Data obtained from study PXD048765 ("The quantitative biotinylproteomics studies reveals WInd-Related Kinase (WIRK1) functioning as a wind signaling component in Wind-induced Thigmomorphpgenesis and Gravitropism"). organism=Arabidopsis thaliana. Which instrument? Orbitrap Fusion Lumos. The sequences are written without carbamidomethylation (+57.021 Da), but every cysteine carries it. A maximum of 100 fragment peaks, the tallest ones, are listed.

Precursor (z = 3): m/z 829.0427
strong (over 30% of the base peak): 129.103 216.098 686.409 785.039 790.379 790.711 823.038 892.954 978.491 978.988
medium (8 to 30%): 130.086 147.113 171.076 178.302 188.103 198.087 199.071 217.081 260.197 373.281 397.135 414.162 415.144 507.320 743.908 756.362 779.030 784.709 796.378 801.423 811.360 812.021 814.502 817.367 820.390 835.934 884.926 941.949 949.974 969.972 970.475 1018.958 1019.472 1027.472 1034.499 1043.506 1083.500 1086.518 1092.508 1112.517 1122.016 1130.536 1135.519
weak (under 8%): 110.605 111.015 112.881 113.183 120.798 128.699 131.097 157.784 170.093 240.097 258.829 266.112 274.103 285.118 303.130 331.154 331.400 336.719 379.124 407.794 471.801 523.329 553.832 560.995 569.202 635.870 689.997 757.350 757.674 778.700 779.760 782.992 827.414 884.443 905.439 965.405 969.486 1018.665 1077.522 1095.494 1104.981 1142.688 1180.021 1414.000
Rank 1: QSSEGNNS(ph)DSEQEAKKPTDIIK
ID confidence: probable, 95%
Modifications: phosphorylation on S8; Chemical formula: C97H162N29O45P; Monoisotopic mass: 2484.1017 Da; Mass error: +1.8 ppm; Matched intensity: 56%; Observed mass: 2484.106 Da
Fragment annotation: y1 = 147.113, y2 = 260.197, y3 = 373.281, y6 = 686.409, y7 = 814.502, y8++ = 471.801, y9++ = 507.320, y10 = 1142.688, y11++ = 635.870, y13++ = 743.908, y14++ = 801.423, y15++ = 884.926, y16++ = 941.949, y18++ = 1027.472, y20++ = 1135.519, y20+++ = 757.350, b2 = 216.098, b3 = 303.130, y1-H2O = 129.103, y1-NH3 = 130.086, y15-H3PO4++ = 835.934, y16-H3PO4++ = 892.954, y17-H3PO4++ = 949.974, y18-H3PO4++ = 978.491, y18-NH3++ = 1018.958, y20-H3PO4++ = 1086.518, b2-H2O = 198.087, b2-NH3 = 199.071, b3-H2O = 285.118, b4-H2O = 414.162, b4-NH3 = 415.144, a2 = 188.103, parent-H3PO4+++ = 796.378, parent-H2O+++ = 823.038, internal SE = 217.081, internal SEG = 274.103, y20+++ M+1 = 757.674, y18-H3PO4++ M+1 = 978.988, y18-NH3++ M+1 = 1019.472